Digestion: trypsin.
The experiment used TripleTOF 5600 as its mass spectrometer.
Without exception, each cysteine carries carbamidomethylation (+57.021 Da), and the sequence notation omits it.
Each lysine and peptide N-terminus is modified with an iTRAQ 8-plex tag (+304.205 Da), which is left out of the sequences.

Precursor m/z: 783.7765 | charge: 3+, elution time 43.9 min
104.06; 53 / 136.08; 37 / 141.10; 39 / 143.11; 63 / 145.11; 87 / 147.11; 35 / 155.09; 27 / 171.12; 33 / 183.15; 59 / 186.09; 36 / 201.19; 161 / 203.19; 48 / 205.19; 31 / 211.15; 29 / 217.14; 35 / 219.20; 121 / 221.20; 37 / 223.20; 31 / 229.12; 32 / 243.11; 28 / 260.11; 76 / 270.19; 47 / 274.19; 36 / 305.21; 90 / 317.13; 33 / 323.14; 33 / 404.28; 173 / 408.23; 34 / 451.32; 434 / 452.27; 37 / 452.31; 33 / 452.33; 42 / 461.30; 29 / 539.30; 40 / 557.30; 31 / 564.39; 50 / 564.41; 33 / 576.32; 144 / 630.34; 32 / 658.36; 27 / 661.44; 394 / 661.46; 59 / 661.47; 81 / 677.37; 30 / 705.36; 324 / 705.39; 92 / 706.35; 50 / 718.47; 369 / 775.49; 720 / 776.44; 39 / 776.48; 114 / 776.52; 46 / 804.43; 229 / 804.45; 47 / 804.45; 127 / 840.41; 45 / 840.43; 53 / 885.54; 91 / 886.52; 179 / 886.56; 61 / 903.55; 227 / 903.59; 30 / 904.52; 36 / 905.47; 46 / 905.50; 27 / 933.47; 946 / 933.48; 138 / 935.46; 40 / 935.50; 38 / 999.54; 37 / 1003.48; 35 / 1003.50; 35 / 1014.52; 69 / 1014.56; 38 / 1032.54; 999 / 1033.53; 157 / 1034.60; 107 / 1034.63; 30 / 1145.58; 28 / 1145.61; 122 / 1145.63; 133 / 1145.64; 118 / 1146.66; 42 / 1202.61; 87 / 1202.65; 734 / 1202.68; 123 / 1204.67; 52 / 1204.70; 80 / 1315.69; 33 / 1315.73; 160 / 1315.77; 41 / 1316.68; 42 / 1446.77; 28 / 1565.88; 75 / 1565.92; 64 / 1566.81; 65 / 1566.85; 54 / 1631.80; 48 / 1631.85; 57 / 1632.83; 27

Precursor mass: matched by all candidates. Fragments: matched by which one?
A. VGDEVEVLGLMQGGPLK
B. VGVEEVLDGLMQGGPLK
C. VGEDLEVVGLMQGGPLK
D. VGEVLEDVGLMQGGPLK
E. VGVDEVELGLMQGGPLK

A, i.e. VGDEVEVLGLMQGGPLK. Tally of matched b and y ions: 21 for A, 16 for B, 17 for C, 16 for D and 18 for E.

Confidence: very strong
Fragment annotation:
y1 +K	451.32
y2 +L	564.41
y3 +P	661.46
y4 +G	718.47
y5 +G	775.49
y6 +Q	903.55
y6++	452.27
y7 +M	1034.60
y9 +GL	1204.70
b1 +V	404.28
b2 +G	461.30
b3 +D	576.32
b4 +E	705.36
b5 +V	804.45
b6 +E	933.48
b7 +V	1032.54
b8 +L	1145.64
b9 +G	1202.65
b10 +L	1315.73
b11 +M	1446.77
b13 +QG	1631.85
y2-NH3++	274.19
y6-NH3	886.52
b7-H2O	1014.56
a4	677.37
a5	776.44
int(MQG)	317.13